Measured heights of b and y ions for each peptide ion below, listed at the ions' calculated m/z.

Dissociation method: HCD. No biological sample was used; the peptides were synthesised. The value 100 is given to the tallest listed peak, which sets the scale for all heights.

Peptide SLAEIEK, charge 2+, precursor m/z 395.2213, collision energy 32
mz 147.113 abund 59 = y1
mz 201.123 abund 33 = b2
mz 272.160 abund 1 = b3
mz 276.155 abund 38 = y2
mz 389.239 abund 33 = y3
mz 518.282 abund 16 = y4
mz 589.319 abund 100 = y5
mz 702.403 abund 5 = y6

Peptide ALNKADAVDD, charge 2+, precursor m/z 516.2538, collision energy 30
mz 134.045 abund 33 = y1
mz 185.128 abund 19 = b2
mz 249.072 abund 100 = y2
mz 299.171 abund 4 = b3
mz 342.687 abund 3 = b7++
mz 348.140 abund 3 = y3
mz 427.266 abund 5 = b4
mz 449.735 abund 2 = b9++
mz 498.303 abund 7 = b5
mz 613.330 abund 14 = b6
mz 684.367 abund 51 = b7
mz 733.336 abund 4 = y7
mz 783.436 abund 31 = b8
mz 847.379 abund 25 = y8
mz 898.463 abund 9 = b9

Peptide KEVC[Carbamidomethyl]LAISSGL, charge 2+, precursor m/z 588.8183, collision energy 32
mz 132.102 abund 63 = y1
mz 189.123 abund 95 = y2
mz 258.145 abund 9 = b2
mz 276.155 abund 33 = y3
mz 315.668 abund 7 = b5++
mz 351.186 abund 11 = b6++
mz 357.213 abund 13 = b3
mz 363.187 abund 25 = y4
mz 451.244 abund 4 = b8++
mz 476.271 abund 6 = y5
mz 517.244 abund 10 = b4
mz 547.309 abund 5 = y6
mz 630.328 abund 27 = b5
mz 701.365 abund 100 = b6
mz 814.449 abund 65 = b7
mz 901.481 abund 20 = b8
mz 988.513 abund 11 = b9
mz 1045.535 abund 18 = b10

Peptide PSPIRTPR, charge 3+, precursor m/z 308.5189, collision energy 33
mz 175.119 abund 55 = y1
mz 185.092 abund 24 = b2
mz 265.164 abund 4 = y4++
mz 272.172 abund 24 = y2
mz 321.706 abund 14 = y5++
mz 326.692 abund 5 = b6++
mz 370.232 abund 75 = y6++
mz 373.219 abund 23 = y3
mz 413.748 abund 100 = y7++
mz 529.320 abund 3 = y4
mz 652.378 abund 3 = b6

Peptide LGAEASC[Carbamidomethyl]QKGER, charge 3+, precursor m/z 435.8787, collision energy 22
mz 171.113 abund 11 = b2
mz 175.119 abund 1 = y1
mz 242.150 abund 3 = b3
mz 361.183 abund 2 = y3
mz 432.703 abund 6 = y7++
mz 468.222 abund 18 = y8++
mz 532.743 abund 17 = y9++
mz 568.262 abund 42 = y10++
mz 596.772 abund 100 = y11++

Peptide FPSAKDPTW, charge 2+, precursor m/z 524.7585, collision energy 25
mz 205.097 abund 23 = y1
mz 245.128 abund 15 = b2
mz 306.145 abund 3 = y2
mz 332.160 abund 2 = b3
mz 402.698 abund 1 = y7++
mz 403.198 abund 7 = y3
mz 422.714 abund 7 = b8++
mz 451.224 abund 100 = y8++
mz 518.225 abund 2 = y4
mz 531.293 abund 1 = b5
mz 646.320 abund 6 = y5
mz 717.357 abund 4 = y6
mz 804.389 abund 27 = y7
mz 844.420 abund 11 = b8
mz 901.441 abund 6 = y8

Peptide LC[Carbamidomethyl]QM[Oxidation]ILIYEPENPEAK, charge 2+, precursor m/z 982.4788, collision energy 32
mz 147.113 abund 5 = y1
mz 218.150 abund 17 = y2
mz 274.122 abund 22 = b2
mz 347.193 abund 2 = y3
mz 402.181 abund 28 = b3
mz 444.245 abund 79 = y4
mz 549.216 abund 55 = b4
mz 558.288 abund 29 = y5
mz 662.300 abund 25 = b5
mz 687.331 abund 3 = y6
mz 775.384 abund 12 = b6
mz 784.384 abund 100 = y7
mz 888.468 abund 5 = b7
mz 913.426 abund 23 = y8
mz 1051.531 abund 2 = b8
mz 1076.490 abund 53 = y9
mz 1189.573 abund 37 = y10
mz 1302.658 abund 31 = y11
mz 1415.742 abund 8 = y12
mz 1562.777 abund 2 = y13